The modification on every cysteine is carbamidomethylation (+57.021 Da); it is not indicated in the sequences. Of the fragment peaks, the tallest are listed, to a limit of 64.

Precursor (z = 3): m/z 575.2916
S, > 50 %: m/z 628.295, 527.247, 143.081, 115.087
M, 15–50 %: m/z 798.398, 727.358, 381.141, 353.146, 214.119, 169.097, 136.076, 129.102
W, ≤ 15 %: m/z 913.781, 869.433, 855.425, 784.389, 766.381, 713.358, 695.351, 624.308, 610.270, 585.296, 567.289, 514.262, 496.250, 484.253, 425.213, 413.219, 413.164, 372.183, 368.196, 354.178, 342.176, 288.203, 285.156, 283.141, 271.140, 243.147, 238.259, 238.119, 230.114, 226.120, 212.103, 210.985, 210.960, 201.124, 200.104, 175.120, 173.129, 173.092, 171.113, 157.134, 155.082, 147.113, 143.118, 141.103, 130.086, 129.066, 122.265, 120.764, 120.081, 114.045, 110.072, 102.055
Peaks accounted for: immonium E 102.055, a2 115.087, int. AG 129.066, y1-H2O 129.102, y1-NH3 130.086, b2 143.081, int. AV-CO 143.118, y1 147.113, int. TA-H2O 155.082, int. AV 171.113, int. TA 173.092, int. VT-CO 173.129, int. AAG 200.104, int. VT 201.124, int. AGT-H2O 212.103, b3 214.119, int. AGT 230.114, a4 243.147, b4 271.140, int. AAAA 285.156, int. TPN[-17.0265]G 353.146, b5-H2O 354.178, b5 372.183, int. PN[-17.0265]GE 381.141, y4-NH3 413.164, b6-H2O 425.213, b7-H2O 496.250, b7 514.262, y5 527.247, b8-H2O 567.289, b8 585.296, y6 628.295, b10-H2O 695.351, b10 713.358, y7 727.358, b11-H2O 766.381, b11 784.389, y8 798.398, b12 855.425, y9 869.433
Likeliest peptide: AAAGTAAAAGAAAAVTPN[-17.0265]GEK
Match confidence: 70%
Alternatives: none in contention
Measured neutral mass: 1722.853 Da

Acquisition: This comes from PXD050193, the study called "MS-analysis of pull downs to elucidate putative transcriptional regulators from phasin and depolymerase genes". The sample was sourced from Cupriavidus necator H16. Sample conditions: strain: Re2058/pCB113 (derived from H16); material: promoter pull-down eluate from crude protein extract; medium: mineral salts medium with canola oil and urea; treatment: promoter DNA pull-down. Proteolytic enzyme: trypsin. These spectra were measured on Q Exactive HF. Processing: isotope clusters collapsed and converted to charge 1; other peaks left as measured.